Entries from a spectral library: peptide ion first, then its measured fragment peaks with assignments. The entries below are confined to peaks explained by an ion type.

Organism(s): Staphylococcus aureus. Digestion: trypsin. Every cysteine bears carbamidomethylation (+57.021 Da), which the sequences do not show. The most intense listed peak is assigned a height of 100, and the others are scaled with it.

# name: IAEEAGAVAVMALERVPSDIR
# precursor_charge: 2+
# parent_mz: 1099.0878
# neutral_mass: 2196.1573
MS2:
175.1192, 8.6% [y1] | 185.1293, 1.6% [b2]
271.1759, 2.7% [y2-NH3] | 288.2037, 100.0% [y2]
587.3174, 6.9% [y5] | 642.3127, 2.9% [b7]
686.3827, 3.4% [y6] | 741.3800, 2.3% [b8]
842.4812, 3.4% [y7] | 877.9849, 5.1% [y17^2]
911.4822, 2.3% [b10] | 942.5043, 4.5% [y18^2]
1084.5908, 2.2% [y9] | 1090.0712, 5.2% [parent-H2O^2]
1090.5786, 9.1% [parent-NH3^2] | 1269.6707, 3.3% [y11-NH3]
1286.6829, 2.7% [y11] | 1456.7910, 2.4% [y13]
1610.8452, 4.7% [b16] | 1909.9814, 56.9% [b19]
2023.0459, 2.6% [b20]
Estimated probability: 99%

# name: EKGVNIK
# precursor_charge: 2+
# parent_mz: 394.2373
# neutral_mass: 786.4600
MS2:
72.0815, 5.8% [immonium V] | 84.0449, 4.5% [immonium E-H2O]
84.0814, 24.3% [immonium K-NH3] | 86.0971, 17.6% [immonium L/I]
87.0559, 1.7% [immonium N] | 102.0556, 6.8% [a1]
129.1026, 100.0% [y1-H2O] | 130.0865, 15.8% [y1-NH3]
147.1130, 25.7% [y1] | 157.0978, 2.4% [GV internal]
200.1391, 3.1% [NI-CO internal] | 214.1194, 1.1% [VN internal]
228.1334, 1.0% [NI internal] | 240.1345, 24.6% [b2-H2O]
242.1875, 1.6% [y2-H2O] | 260.1971, 7.6% [y2]
271.1404, 17.2% [GVN internal] | 297.1575, 2.7% [b3-H2O]
321.2032, 7.4% [y6-NH3^2] | 329.7161, 10.8% [y6^2]
356.2301, 5.0% [y3-H2O] | 357.2141, 2.7% [y3-NH3]
374.2403, 10.8% [y3] | 384.2248, 2.8% [GVNI internal]
385.2325, 60.2% [parent-H2O^2] | 396.2251, 3.9% [b4-H2O]
473.3083, 2.0% [y4] | 510.2697, 4.9% [b5-H2O]
530.3294, 37.8% [y5] | 623.3579, 1.2% [b6-H2O]
Estimated probability: 98%

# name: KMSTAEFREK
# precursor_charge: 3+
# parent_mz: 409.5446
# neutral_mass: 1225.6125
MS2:
102.0555, 31.9% [immonium E] | 104.0533, 24.6% [immonium M]
120.0808, 17.2% [immonium F] | 129.1023, 100.0% [y1-H2O]
130.0863, 19.6% [y1-NH3] | 147.1127, 23.6% [y1]
243.1138, 5.6% [b2-NH3] | 258.1437, 6.5% [y2-H2O]
290.1662, 7.2% [y4^2] | 390.2045, 7.4% [y6^2]
403.8706, 16.5% [parent-NH3^3] | 430.2107, 5.6% [b4-H2O]
431.7245, 4.4% [y7-H2O^2] | 440.7288, 10.8% [y7^2]
475.2390, 4.8% [y8-H2O^2] | 484.2459, 25.6% [y8^2]
549.7654, 22.6% [y9^2] | 579.3250, 31.7% [y4]
690.3581, 5.5% [y5-H2O] | 708.3717, 20.7% [y5]
779.4028, 21.5% [y6] | 880.4476, 9.3% [y7]
967.4769, 13.1% [y8]
Estimated probability: 99%

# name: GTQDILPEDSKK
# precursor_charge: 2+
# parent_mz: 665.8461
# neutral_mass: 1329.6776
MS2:
101.0715, 18.7% [immonium Q] | 129.1022, 23.7% [y1-H2O]
141.0661, 25.1% [b2-H2O] | 147.1125, 12.4% [y1]
244.0923, 12.6% [QD internal] | 269.1239, 17.2% [b3-H2O]
362.2372, 13.0% [y3] | 402.1610, 37.1% [b4]
515.2463, 15.1% [b5] | 703.3609, 100.0% [y6]
798.4368, 14.7% [y7-H2O] | 816.4457, 63.1% [y7]
929.5313, 13.2% [y8] | 1044.5475, 28.1% [y9]
Estimated probability: 99%